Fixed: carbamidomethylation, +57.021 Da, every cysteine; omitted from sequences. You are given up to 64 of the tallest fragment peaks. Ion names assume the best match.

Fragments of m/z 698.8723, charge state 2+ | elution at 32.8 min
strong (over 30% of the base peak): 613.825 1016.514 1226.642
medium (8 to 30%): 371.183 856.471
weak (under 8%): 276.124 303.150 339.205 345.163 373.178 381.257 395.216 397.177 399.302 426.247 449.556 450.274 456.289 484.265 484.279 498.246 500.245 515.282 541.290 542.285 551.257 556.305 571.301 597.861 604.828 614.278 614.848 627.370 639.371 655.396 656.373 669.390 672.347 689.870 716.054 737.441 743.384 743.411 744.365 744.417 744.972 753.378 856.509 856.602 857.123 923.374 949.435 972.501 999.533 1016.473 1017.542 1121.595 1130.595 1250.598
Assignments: 571.301 -> y5+; 672.347 -> y6+ +T; 743.384 -> y7+ +A; 856.471 -> y8+ +I; 1016.514 -> y9+ +C; 1226.642 -> y11+ +PI; 613.825 -> y11++; 381.257 -> b4+; 541.290 -> b5+ +C; 1121.595 -> b11+; 395.216 -> y3-H2O+; 500.245 -> y9-NH3++; 604.828 -> y11-H2O++; 689.870 -> parent-H2O++; 345.163 -> CIA internal; 484.265 -> IPIC internal
Ranking:
1. GIPICIATGTHTR - confident, 99%
Calculated mass: 1395.7293 Da; Share of listed intensity explained: 72%; Bonds covered: 7 of 12; Measured neutral mass: 1395.730 Da

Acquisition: organism=Arabidopsis thaliana. Sample conditions: material: seedlings; time: 10 days; extract: anti-GFP immunoprecipitation. Protein digestion was performed with trypsin. Instrument: timsTOF Pro (fragmentation by CID).